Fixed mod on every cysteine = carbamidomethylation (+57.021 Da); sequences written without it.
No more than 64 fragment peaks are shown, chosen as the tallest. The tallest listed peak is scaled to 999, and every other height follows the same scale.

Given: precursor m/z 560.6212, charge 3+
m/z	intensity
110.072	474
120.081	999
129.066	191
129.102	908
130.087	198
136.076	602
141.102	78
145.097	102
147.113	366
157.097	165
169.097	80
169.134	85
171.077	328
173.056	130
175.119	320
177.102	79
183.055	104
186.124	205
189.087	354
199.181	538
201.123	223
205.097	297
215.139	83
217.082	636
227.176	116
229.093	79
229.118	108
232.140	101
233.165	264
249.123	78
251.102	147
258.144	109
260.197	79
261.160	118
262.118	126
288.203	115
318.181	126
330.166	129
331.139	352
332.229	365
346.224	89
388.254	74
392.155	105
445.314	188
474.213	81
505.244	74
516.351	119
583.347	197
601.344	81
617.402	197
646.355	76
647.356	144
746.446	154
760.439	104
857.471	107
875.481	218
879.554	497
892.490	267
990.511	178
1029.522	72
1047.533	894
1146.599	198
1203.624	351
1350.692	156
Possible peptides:
1) TDIFGVGDEETAIGKK, confident, 99%
Monoisotopic mass: 1678.8414 Da
Mass error: +0.2 ppm
Share of listed intensity explained: 58%
Backbone bonds with an ion: 13 of 15
Order not fixed by the main ion series: T1-D2, G14-K15
Peak identities:
147.113	y1
332.229	y3
445.314	y4
516.351	y5
617.402	y6
746.446	y7
875.481	y8
990.511	y9
1047.533	y10
1146.599	y11
1203.624	y12
1350.692	y13
217.082	b2
330.166	b3
129.102	y1-H2O
130.087	y1-NH3
857.471	y8-H2O
1029.522	y10-H2O
189.087	a2
157.097	int. GV
173.056	int. GD
177.102	int. FG-CO
186.124	int. GK
201.123	int. DI-CO
205.097	int. FG
229.118	int. DI
233.165	int. IF-CO
261.160	int. IF
318.181	int. IFG
120.081	imm F

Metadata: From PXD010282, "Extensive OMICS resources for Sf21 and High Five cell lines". The study's record names Spodoptera frugiperda and Trichoplusia ni. Proteolysis was carried out with trypsin. Fragments with a clear isotope pattern were recalculated as singly charged ions.